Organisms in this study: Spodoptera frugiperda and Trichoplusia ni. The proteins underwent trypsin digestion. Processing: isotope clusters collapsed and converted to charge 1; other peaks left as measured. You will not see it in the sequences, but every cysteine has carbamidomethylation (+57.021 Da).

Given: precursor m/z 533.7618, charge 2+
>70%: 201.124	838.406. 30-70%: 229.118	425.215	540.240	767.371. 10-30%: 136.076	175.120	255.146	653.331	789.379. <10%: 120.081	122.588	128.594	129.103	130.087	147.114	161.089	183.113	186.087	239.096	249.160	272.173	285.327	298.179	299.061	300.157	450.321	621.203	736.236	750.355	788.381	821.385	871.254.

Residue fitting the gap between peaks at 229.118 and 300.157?
The spacing comes out at 71.039. That corresponds to alanine (A), residue mass 71.037.

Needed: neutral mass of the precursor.
Mass (neutral) 1065.509 Da, computed as (m/z − 1.00728) × 2.

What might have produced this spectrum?
DIANIN(deam)SYR
Probability correct: 0.99

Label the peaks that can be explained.
136.076: imm(Y)
175.120: y1
186.087: internal AN
201.124: a2
229.118: b2
300.157: b3
425.215: y3
540.240: y4
653.331: y5
750.355: y6-NH3
767.371: y6
821.385: y7-NH3
838.406: y7

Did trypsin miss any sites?
It has none.